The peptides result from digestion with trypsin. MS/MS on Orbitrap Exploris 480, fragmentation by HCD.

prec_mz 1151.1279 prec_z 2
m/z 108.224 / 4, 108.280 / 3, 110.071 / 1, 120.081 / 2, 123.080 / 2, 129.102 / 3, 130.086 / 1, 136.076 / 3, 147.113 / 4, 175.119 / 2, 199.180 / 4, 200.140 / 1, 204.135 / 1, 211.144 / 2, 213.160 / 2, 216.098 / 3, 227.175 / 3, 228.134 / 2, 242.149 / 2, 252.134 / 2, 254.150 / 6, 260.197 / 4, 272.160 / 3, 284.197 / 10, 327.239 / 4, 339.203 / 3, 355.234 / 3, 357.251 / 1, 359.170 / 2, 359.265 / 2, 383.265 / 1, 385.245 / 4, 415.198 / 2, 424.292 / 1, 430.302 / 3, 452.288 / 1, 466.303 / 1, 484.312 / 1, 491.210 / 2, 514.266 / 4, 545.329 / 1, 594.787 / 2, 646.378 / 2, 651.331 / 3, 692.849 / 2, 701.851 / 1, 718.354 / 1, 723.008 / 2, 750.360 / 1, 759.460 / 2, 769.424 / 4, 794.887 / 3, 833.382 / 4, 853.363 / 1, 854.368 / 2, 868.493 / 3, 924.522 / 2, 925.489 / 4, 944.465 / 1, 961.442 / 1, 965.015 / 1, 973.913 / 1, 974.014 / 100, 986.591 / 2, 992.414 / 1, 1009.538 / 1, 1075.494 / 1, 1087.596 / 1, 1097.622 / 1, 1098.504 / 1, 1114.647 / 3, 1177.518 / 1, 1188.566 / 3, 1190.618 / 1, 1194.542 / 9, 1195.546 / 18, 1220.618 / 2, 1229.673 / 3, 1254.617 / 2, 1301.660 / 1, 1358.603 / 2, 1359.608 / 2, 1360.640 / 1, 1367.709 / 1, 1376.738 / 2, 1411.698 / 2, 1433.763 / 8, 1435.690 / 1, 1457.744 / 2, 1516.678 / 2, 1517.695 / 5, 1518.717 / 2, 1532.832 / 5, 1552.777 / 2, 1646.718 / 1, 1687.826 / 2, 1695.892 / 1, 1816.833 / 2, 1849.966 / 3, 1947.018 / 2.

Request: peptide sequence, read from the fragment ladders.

With m/z 1151.1279 and charge 2+, the precursor has a neutral mass of 2300.241 Da.

y ladder (C-terminus first), start = water + proton (19.018):
y1 147.113: +128.095 = K
y2 260.197: +113.084 = L/I
y3 359.265: +99.068 = V
y4 430.302: +71.037 = A
y5 545.329: +115.027 = D
y6 646.378: +101.049 = T
y7 759.460: +113.082 = L/I
y? 986.591: +227.131 = a gap (could be A + R, or L/I + N, or Q + V, in either order)
y? 1114.647: +128.056 = Q
y? 1229.673: +115.026 = D
y? 1376.738: +147.065 = F
y? 1433.763: +57.025 = G
y? 1532.832: +99.069 = V
y? 1695.892: +163.060 = Y
y? 1849.966: +154.074 = a gap (could be G + P, in either order)
y? 1947.018: +97.052 = P
MH+ minus the last y ion: 354.23 = unidentified residues

From a start of one proton (1.007), the b ions read from the N-terminal end:
b2 227.175: +226.168 = perhaps L/I + L/I
b3 284.197: +57.022 = G
b4 355.234: +71.037 = A
b5 452.288: +97.054 = P
b? 769.424: +317.136 = a gap (could be M + W, in either order)
b? 868.493: +99.069 = V

That gives [226.168 Da]GAP[154.074 Da]YVGFDQ[227.131 Da]LTDAVLK; these steps do not settle the rest. Any L could be I.

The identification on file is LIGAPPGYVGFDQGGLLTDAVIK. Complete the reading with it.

Gap 226.168 -> LI (226.168)
Gap 154.074 -> PG (154.074)
Gap 227.131 -> GGL (227.127)
Its calculated mass is 2300.242 Da, and the precursor gives 2300.241.

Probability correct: 0.99
Assignments:
y1: 147.113
y2: 260.197
y3: 359.265
y4: 430.302
y5: 545.329
y6: 646.378
y7: 759.460
y10: 986.591
y11: 1114.647
y12: 1229.673
y13: 1376.738
y14: 1433.763
y15: 1532.832
y16: 1695.892
y18: 1849.966
y18++: 925.489
y19: 1947.018
y19++: 974.014
y20++: 1009.538
b2: 227.175
b3: 284.197
b4: 355.234
b5: 452.288
b8: 769.424
b9: 868.493
y1-H2O: 129.102
y1-NH3: 130.086
y11-NH3: 1097.622
y19-H2O++: 965.015
b15-H2O: 1411.698
a2: 199.180
a4: 327.239
a5: 424.292
int(VI): 213.160
int(GGL): 228.134
int(IGA): 242.149
int(PPG): 252.134
int(IGAP): 339.203
int(GLLT): 385.245
int(PPGY): 415.198
int(PPGYV): 514.266
immonium F: 120.081
immonium Y: 136.076